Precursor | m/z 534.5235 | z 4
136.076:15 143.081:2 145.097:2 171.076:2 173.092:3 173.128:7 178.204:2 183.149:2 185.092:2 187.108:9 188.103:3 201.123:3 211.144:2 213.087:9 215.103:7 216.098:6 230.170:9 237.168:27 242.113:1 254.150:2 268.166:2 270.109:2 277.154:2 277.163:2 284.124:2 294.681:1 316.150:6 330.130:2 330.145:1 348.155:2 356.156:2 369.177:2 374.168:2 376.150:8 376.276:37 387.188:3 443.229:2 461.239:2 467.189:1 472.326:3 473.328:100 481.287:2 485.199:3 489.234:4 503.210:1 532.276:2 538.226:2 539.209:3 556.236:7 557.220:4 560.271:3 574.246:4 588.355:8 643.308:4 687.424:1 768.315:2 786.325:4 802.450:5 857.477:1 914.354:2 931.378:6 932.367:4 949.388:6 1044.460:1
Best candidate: NTGTEAPDYLATVDVDPK(+229.16)
Confidence in the match: 0.99
Elemental formula: C90[13C]4H148N21[15N]O34
Theoretical neutral mass: 2134.0633 Da
Mass error: +0.8 ppm
Share of listed intensity explained: 88%
Cleavages seen: 11 of 17
Stretches of unproven order: N1-T2, G3-T4, P7-D8, L10-V13
Interpreted peaks: y1 at 376.276, y2 at 473.328, y2^2 at 237.168, y3 at 588.355, y3^2 at 294.681, y4 at 687.424, y5 at 802.450, b2 at 216.098, b4 at 374.168, b5 at 503.210, b6 at 574.246, b8 at 786.325, b9 at 949.388, b4-H2O at 356.156, b5-H2O at 485.199, b6-H2O at 556.236, b6-NH3 at 557.220, b8-H2O at 768.315, b9-H2O at 931.378, b9-NH3 at 932.367, b10-H2O at 1044.460, a2 at 188.103, int AT-CO at 145.097, int AT at 173.092, int TV-CO at 173.128, int PD-CO at 185.092, int VD-CO at 187.108, int TV at 201.123, int PD at 213.087, int VD at 215.103, int YL at 277.154, int APD at 284.124, int TVD at 316.150, int DVD at 330.130, int PDY at 376.150, int ATVD at 387.188, int PDYL at 489.234, int PDYLA at 560.271, imm. Y at 136.076, cleaved tag at 230.170

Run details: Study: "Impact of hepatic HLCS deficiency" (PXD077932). Taxonomy: Mus musculus. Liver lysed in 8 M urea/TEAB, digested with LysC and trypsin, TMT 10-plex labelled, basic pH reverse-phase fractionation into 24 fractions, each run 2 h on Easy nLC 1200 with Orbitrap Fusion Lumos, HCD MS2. Sample details: run type: fraction series; material: liver; genotype: Hlcs floxed; time: 24 h fasted; tmt mix: eGFP-injected control and iCre-injected Hlcs liver knockout; fraction: 9. Proteins were proteolysed with trypsin. Fragmentation was carried out by HCD, with Orbitrap Fusion Lumos as the instrument.